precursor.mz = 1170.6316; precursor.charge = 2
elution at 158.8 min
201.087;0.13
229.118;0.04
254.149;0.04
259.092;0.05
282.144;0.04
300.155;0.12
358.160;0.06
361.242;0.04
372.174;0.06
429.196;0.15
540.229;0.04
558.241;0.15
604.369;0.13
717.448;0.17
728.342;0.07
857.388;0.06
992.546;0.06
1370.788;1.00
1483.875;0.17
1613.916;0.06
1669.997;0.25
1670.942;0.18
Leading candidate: EAVEELGELPSELQVLGSVLTK
P(correct): 0.90
Elemental formula: C103H174N24O37
Calculated mass: 2339.2472 Da
Precursor mass error: +0.6 ppm
Intensity explained: 81%
Protein: Nudix hydrolase domain-containing protein (CHLRE_12g551800v5, A0A2K3D649)
Residues: 60-81
Organism: Chlamydomonas reinhardtii
Order not fixed by the main ion series: E1-A2, L6-G7, P10-V15, G17-V19, L20-K22
Fragment assignments: 361.242 [y3], 604.369 [y6], 717.448 [y7], 1370.788 [y13], 1483.875 [y14], 201.087 [b2], 300.155 [b3], 429.196 [b4], 558.241 [b5], 728.342 [b7], 857.388 [b8], 282.144 [b3-18], 540.229 [b5-18], 229.118 [VE internal], 259.092 [EE internal], 358.160 [VEE internal], 372.174 [EEL internal]

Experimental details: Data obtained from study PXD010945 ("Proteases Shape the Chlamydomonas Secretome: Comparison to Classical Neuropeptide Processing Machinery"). Sample origin: Chlamydomonas reinhardtii. The sample: material: soluble secretome of mating gametes; extract: SDS-PAGE gel slice, tryptic digest. Enzymatic digestion was performed using trypsin. Acquired on Orbitrap Fusion.